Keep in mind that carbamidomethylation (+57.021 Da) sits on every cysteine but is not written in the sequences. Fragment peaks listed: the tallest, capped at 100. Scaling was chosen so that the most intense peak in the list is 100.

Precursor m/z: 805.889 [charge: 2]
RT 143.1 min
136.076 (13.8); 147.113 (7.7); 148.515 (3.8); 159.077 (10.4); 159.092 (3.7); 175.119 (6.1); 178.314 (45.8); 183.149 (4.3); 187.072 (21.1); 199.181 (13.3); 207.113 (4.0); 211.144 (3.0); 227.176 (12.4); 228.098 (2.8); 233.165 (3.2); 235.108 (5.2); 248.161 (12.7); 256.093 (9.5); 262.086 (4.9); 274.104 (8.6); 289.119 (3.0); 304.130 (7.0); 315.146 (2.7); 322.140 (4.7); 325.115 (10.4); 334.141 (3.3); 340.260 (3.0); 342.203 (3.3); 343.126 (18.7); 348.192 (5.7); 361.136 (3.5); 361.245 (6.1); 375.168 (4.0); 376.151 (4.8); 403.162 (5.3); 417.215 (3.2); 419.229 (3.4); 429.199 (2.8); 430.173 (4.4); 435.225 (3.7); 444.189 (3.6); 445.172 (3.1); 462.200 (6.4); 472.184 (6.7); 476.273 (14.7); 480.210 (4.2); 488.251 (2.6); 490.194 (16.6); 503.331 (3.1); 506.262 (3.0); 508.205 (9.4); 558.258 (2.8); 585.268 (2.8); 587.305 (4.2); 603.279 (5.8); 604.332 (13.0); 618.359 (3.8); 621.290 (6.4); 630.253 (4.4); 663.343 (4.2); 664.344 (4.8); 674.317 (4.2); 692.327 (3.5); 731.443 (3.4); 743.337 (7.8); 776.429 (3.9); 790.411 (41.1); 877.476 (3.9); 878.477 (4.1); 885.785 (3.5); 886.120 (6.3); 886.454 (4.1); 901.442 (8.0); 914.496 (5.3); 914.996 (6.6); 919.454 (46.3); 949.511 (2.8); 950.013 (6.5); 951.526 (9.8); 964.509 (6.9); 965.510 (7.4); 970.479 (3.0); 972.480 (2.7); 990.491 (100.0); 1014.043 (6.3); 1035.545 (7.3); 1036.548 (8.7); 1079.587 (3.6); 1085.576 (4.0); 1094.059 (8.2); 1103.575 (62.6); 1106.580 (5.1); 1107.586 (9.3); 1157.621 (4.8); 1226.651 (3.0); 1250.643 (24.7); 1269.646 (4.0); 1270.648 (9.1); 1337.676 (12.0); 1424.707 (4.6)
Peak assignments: y1 at 147.113; y2 at 248.161; y3 at 361.245; y4 at 476.273; y5 at 604.332; y6 at 790.411; y7 at 919.454; y8 at 990.491; y9 at 1103.575; y10 at 1250.643; y11 at 1337.676; y12 at 1424.707; b2 at 187.072; b3 at 274.104; b4 at 361.136; b5 at 508.205; b6 at 621.290; b7 at 692.327; y5-NH3 at 587.305; y7-H2O at 901.442; y8-H2O at 972.480; b3-H2O at 256.093; b4-H2O at 343.126; b5-H2O at 490.194; b6-H2O at 603.279; b7-H2O at 674.317; a2 at 159.077; a5 at 480.210; int(SF-CO) at 207.113; int(SF) at 235.108; int(SSF-H2O) at 304.130; int(WQ) at 315.146; int(SSF) at 322.140; int(SFL) at 348.192; int(SFLA) at 419.229; int(WQN(+0.98)) at 430.173; int(SSFL) at 435.225; int(EWQ) at 444.189; imm W at 159.092
Plausible peptides:
1. DASSFLAEWQN(+0.98)ITK 99%
PTMs: deamidation on N11 | Chemical formula: C72H107N17O25 | Calculated mass: 1609.7624 Da | Bond coverage: 12 of 13 | Neutral mass: 1609.763 Da

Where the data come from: The specimen is from Homo sapiens. Experimental condition: method: Orbitrap Fusion Lumos, trypsin digest, EThcD. Protease: trypsin. The method of fragmentation was HCD.